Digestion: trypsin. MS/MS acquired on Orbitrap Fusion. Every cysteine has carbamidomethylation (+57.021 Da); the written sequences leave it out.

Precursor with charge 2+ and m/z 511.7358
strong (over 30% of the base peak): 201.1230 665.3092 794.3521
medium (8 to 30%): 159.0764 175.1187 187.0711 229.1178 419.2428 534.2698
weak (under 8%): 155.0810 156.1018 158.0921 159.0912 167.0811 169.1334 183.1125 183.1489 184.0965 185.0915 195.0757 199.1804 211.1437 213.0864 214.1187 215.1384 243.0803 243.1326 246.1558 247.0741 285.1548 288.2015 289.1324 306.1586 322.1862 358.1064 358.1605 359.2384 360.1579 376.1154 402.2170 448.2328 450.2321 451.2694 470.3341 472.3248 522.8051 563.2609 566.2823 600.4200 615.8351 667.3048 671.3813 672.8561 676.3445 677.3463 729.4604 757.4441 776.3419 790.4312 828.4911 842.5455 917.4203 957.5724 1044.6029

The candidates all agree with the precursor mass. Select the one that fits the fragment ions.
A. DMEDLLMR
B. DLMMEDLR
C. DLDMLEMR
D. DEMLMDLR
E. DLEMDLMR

E (DLEMDLMR).

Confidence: 99%
Fragment ions: 175.1187 (y1), 306.1586 (y2), 419.2428 (y3), 534.2698 (y4), 665.3092 (y5), 794.3521 (y6), 229.1178 (b2), 358.1605 (b3), 158.0921 (y1-NH3), 289.1324 (y2-NH3), 402.2170 (y3-NH3), 776.3419 (y6-H2O), 201.1230 (a2), 215.1384 (int(LE-CO)), 243.1326 (int(LE)), 247.0741 (int(MD)), 358.1064 (int(EMD-H2O)), 360.1579 (int(MDL)), 376.1154 (int(EMD))